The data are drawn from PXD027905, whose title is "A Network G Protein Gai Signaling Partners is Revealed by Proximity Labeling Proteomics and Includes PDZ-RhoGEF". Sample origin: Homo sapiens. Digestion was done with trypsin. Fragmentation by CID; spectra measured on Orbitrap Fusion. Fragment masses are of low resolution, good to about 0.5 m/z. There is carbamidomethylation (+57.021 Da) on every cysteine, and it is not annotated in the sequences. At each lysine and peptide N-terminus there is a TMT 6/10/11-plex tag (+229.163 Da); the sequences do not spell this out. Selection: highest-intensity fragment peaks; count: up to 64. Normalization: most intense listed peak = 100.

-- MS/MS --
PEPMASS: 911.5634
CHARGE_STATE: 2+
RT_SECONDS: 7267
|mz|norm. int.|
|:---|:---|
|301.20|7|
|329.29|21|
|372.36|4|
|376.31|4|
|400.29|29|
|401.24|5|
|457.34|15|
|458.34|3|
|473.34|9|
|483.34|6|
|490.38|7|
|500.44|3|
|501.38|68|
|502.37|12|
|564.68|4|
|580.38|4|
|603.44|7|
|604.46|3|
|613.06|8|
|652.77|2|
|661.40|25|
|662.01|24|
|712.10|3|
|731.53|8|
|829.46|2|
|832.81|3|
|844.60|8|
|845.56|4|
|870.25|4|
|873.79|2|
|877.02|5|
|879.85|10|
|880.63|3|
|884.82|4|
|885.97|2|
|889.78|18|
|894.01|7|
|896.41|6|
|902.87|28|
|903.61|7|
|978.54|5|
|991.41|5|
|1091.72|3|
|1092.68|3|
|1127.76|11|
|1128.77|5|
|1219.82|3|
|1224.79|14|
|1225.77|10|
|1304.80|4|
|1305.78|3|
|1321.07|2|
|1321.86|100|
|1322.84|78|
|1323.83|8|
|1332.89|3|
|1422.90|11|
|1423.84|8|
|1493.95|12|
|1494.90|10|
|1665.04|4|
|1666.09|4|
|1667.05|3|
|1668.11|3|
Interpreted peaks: 1321.86: y10 | 1322.84: y10+i | 501.38: b3 | 400.29: b2 | 902.87: precursor-H2O²⁺ | 661.40: y10²⁺ | 329.29: b1 | 1224.79: y9 | 502.37: b3+i | 1493.95: y12 | 1422.90: y11 | 1127.76: y8 | 1494.90: y12+i | 1225.77: y9+i | 473.34: a3 or y2-NH3 | 844.60: y5 | 731.53: y4 | 1423.84: y11+i | 613.06: y9²⁺ | 301.20: a1 | 490.38: y2 | 603.44: y3 | 483.34: b3-H2O | 978.54: b8 | 1128.77: y8+i | 401.24: b2+i | 845.56: y5+i | 376.31: y1 | 372.36: a2 | 580.38: b4-H2O | 1091.72: b9 | 1219.82: b10 | 604.46: y3+i | 712.10: y11²⁺ | 1332.89: b11 | 1092.68: b9+i
Assignment: VATPPPSVLQLNK [0.99]
Mods: only the fixed ones; Mass error: -0.4 ppm; Backbone bonds with an ion: 10 of 12; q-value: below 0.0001; Source protein: Tensin-3 (TNS3, Q68CZ2); Residues: 1212-1224; Observed mass: 1821.112 Da